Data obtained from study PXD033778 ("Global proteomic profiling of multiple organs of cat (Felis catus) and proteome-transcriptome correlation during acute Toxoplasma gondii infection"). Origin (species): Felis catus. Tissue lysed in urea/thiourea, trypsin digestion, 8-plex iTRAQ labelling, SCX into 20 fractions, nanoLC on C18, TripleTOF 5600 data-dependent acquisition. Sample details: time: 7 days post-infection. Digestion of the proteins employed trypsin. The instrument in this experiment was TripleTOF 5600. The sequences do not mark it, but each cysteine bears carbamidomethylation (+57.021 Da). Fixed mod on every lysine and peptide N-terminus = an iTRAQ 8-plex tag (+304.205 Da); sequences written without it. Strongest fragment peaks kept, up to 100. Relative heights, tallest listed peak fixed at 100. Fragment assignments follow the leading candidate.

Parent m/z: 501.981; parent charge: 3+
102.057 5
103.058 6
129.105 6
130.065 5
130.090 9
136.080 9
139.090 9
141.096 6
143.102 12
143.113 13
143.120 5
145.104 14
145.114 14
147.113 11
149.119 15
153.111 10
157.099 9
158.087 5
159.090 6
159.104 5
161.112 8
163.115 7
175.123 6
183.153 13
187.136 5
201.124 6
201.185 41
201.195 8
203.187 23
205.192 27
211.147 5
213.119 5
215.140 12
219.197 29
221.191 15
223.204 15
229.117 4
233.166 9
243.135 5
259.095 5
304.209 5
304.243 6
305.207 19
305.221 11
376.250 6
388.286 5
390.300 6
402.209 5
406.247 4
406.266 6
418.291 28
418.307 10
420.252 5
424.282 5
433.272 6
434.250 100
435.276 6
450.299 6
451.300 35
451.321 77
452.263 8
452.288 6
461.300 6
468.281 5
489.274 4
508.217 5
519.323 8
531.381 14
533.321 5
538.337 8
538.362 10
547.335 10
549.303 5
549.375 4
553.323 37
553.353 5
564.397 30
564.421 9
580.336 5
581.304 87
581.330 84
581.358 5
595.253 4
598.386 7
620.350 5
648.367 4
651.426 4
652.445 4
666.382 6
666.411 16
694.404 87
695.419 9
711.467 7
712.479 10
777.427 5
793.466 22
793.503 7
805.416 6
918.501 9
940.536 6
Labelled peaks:
- y1, 451.321
- y2, 564.397
- y3, 711.467
- b1, 434.250
- b2, 581.330
- b3, 694.404
- b4, 793.466
- b5, 940.536
- y4-NH3, 793.503
- a1, 406.266
- a2, 553.323
- a3, 666.411
Sequences that fit:
1. EFIVFLK, probability 0.99
Modifications: only the fixed ones | Matched intensity: 36% | Bond coverage: 6 of 6 | Source protein: CB076 protein (CC1H2orf76, A0ABI7WNK6) | Position in protein: 69-75 | Organism: Felis catus | Precursor neutral mass: 1502.921 Da | Stretches of unproven order: none